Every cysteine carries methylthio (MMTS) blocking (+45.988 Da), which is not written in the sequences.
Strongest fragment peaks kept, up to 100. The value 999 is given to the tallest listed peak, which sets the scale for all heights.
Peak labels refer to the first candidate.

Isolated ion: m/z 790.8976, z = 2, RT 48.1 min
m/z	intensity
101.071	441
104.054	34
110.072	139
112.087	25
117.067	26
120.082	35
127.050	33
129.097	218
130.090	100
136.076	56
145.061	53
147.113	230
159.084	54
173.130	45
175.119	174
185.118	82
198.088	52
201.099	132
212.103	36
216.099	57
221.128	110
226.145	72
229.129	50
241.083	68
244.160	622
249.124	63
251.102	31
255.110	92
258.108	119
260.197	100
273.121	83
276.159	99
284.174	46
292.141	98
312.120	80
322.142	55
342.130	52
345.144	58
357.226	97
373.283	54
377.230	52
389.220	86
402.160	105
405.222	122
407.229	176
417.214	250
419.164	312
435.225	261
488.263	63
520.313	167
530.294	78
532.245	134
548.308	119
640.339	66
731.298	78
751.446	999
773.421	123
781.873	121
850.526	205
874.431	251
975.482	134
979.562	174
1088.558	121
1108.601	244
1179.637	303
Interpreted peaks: 147.113 is y1; 751.446 is y7; 850.526 is y8; 979.562 is y9; 1108.601 is y10; 1179.637 is y11; 145.061 is b2; 273.121 is b3; 402.160 is b4; 731.298 is b7; 127.050 is b2-H2O; 255.110 is b3-H2O; 117.067 is a2; 292.141 is PGH internal; 345.144 is SQE internal; 405.222 is PGHI internal; 101.071 is Imm-Q; 110.072 is Imm-H
Plausible peptides:
1) GSQEAEEVPGHITVK, probability 99%
Mods: none | Elemental formula: C67H109N19O25 | Calculated mass: 1579.7842 Da | Matched intensity: 40% | Protein match: Calpain 6 (CAPN6, A0A8V0YSC4) | Protein positions: 620-634 | Organism: Gallus gallus | Measured neutral mass: 1579.781 Da

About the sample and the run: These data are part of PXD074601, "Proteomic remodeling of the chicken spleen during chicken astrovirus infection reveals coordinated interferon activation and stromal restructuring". The origin of the sample is Gallus gallus. Sample conditions: strain: specific-pathogen-free White Leghorn; material: spleen; time: 4 days post-infection. Proteins were cut into peptides with trypsin. Measured on Q Exactive.